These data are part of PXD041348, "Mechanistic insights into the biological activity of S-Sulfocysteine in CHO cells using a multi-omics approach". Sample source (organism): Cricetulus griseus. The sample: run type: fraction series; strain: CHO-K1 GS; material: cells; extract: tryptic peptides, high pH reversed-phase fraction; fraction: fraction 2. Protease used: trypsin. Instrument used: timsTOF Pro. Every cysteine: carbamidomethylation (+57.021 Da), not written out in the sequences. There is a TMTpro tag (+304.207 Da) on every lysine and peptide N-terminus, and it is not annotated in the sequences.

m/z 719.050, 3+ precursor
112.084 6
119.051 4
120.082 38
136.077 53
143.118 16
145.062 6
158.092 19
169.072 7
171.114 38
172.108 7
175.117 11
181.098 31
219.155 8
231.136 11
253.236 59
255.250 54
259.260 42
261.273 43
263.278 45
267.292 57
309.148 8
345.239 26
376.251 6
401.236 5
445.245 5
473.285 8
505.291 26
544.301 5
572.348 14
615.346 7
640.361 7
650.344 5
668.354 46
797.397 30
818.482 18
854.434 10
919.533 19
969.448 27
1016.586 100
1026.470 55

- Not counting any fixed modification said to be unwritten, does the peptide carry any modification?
  Negative.

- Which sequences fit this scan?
  AEYEGDGIPTVFVAVAGR (99%)

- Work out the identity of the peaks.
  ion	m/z
imm(F)	120.082
imm(Y)	136.077
internal GI-CO	143.118
y1-NH3	158.092
internal GI	171.114
y1	175.117
b1	376.251
y8-NH3++	401.236
internal PTVF	445.245
y5	473.285
b2	505.291
y6	572.348
internal PTVFVA	615.346
a3	640.361
b3-H2O	650.344
b3	668.354
b4	797.397
y8	818.482
b5	854.434
y9	919.533
b6	969.448
y10	1016.586
b7	1026.470

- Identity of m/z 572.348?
  For m/z 572.348, the assignment is y6: the last 6 residues (VAVAGR), charge 1+.

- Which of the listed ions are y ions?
  y1, y5, y6, y8, y9 and y10.

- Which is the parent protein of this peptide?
  Bifunctional phosphoribosylaminoimidazole carboxylase/phosphoribosylaminoimidazole succinocarboxamide synthetase (Paics, A0A9J7F414), residues 357 to 374 (not unique: other genes encoding it, 4).